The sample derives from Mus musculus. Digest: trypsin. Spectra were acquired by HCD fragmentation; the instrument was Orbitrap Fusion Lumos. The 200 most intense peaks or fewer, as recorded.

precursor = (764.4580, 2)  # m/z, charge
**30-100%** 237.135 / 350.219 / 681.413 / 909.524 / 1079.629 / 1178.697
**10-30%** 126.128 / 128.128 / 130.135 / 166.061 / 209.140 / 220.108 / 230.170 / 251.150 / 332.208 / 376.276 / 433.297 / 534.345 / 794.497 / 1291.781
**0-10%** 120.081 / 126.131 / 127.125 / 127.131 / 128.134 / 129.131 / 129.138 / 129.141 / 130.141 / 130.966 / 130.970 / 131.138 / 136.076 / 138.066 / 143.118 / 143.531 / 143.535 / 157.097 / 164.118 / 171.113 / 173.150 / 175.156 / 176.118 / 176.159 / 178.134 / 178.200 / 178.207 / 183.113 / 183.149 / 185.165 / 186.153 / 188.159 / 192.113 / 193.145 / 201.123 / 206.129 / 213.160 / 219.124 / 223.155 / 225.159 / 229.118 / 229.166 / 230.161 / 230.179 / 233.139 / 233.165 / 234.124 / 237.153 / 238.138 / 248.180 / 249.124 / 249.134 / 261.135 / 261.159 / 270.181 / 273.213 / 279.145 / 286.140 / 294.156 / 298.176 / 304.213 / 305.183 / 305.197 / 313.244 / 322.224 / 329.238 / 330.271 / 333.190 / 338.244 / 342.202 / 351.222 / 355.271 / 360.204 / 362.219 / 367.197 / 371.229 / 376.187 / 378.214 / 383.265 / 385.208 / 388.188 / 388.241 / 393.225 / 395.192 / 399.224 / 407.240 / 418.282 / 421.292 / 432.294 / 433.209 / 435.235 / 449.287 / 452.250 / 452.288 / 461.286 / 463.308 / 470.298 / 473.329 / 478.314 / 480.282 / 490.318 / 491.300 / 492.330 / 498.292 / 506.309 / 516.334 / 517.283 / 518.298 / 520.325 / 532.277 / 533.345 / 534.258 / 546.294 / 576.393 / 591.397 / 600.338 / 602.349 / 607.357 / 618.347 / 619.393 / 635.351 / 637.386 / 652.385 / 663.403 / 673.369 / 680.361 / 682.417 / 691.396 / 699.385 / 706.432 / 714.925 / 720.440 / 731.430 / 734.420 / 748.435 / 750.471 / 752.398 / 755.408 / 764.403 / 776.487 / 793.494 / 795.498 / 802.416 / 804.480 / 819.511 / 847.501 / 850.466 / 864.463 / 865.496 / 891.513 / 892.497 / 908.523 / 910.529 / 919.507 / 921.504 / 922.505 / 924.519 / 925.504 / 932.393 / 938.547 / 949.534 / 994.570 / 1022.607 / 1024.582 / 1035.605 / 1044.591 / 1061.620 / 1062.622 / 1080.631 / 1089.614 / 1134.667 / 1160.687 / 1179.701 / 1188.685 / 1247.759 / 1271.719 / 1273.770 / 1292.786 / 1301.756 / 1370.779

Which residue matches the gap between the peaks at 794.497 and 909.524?
Difference 115.027, in line with aspartate (D) (residue mass 115.027).

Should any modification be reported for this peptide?
Yes. To report: a TMT 6/10/11-plex tag on K12.

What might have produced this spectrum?
VHLVGIDIFTGK[TMT6plex]
Conf.: secure
Next best: n/a

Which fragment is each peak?
237.14 (b2), 350.22 (b3), 1079.63 (y8), 681.41 (y4), 1178.70 (y9), 909.52 (y6), 534.35 (y3), 794.50 (y5), 433.30 (y2), 1291.78 (y10), 230.17 (cleaved tag), 126.13 (reporter), 376.28 (y1), 332.21 (b3-H2O), 209.14 (a2), 130.14 (reporter), 251.15 (int HL), 128.13 (reporter), 129.13 (reporter), 130.14 (reporter), 1022.61 (y7), 129.14 (reporter), 131.14 (reporter), 223.16 (int HL-CO), 127.13 (reporter), 127.13 (reporter), 128.13 (reporter), 506.31 (b5), 286.14 (int GID), 734.42 (b7), 449.29 (b4), 385.21 (int VGID), 407.24 (int HLVG), 270.18 (int LVG), 185.17 (int LV-CO), 1061.62 (y8-H2O), 478.31 (a5), 619.39 (b6), 663.40 (y4-H2O), 201.12 (int ID-CO), 213.16 (int LV), 120.08 (F immonium), 1160.69 (y9-H2O), 399.22 (int GIDI), 891.51 (y6-H2O), 421.29 (a4), 1273.77 (y10-H2O), 516.33 (y3-H2O), 776.49 (y5-H2O), 229.12 (int ID), 143.12 (int GI-CO), 351.22 (b3 13C), 238.14 (b2 13C), 322.22 (a3), 1179.70 (y9 13C), 591.40 (a6), 847.50 (b8), 1080.63 (y8 13C), 892.50 (y6-NH3), 376.19 (int DIF), 714.93 (y11++), 383.27 (int LVGI), 1292.79 (y10 13C), 682.42 (y4 13C), 1062.62 (y8-H2O 13C), 171.11 (int GI), 637.39 (y10-H2O++), 795.50 (y5 13C), 249.12 (int FT), 819.51 (a8), 233.17 (int IF-CO), 219.12 (b2-H2O), 126.13 (reporter), 910.53 (y6 13C), 129.14 (reporter), 261.16 (int IF), 342.20 (int IDI), 994.57 (b9), 157.10 (int VG)